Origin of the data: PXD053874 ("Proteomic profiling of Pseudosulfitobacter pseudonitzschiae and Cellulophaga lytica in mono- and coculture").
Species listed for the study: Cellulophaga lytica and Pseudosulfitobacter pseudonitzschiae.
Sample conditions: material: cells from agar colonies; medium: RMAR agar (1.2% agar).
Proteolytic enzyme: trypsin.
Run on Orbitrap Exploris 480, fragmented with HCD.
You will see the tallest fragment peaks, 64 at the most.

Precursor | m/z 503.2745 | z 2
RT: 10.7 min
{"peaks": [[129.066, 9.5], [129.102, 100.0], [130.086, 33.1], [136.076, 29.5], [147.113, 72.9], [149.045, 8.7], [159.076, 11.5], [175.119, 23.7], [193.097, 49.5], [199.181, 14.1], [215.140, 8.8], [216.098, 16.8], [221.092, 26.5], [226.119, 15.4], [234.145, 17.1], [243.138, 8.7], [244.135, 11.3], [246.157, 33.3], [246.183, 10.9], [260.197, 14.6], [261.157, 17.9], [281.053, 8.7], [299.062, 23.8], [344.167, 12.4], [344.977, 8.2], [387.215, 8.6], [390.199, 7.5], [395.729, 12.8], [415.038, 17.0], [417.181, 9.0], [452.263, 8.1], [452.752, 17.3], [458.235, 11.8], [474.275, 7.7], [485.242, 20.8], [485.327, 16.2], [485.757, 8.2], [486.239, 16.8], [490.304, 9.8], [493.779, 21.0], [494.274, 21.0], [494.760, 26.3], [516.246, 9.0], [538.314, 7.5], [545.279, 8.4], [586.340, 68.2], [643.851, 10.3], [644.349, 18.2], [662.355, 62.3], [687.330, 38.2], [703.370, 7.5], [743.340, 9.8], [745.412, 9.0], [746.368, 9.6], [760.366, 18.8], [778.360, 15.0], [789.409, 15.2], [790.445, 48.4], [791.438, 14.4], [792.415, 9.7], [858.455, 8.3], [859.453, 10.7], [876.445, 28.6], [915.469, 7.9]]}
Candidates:
* TNKGDMLVK: 0.99
Mods: none; Theoretical neutral mass: 1004.5325 Da; Precursor error: +2.0 ppm; Explained intensity: 40%; Bonds covered: 6 of 8; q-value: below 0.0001; Protein match: peptidylprolyl isomerase (Celly_0268, F0RH65); Observed mass: 1004.534 Da
Ions assigned: y1-H2O (129.102) | y1-NH3 (130.086) | y1 (147.113) | b2 (216.098) | y2 (246.183) | y7-NH3^2 (387.215) | y7^2 (395.729) | int(GDML) (417.181) | y8^2 (452.752) | y4 (490.304) | prec-H2O^2 (494.274) | prec-NH3^2 (494.760) | b5 (516.246) | y6-H2O (644.349) | y6 (662.355) | b7-NH3 (743.340) | b7 (760.366) | y7 (790.445)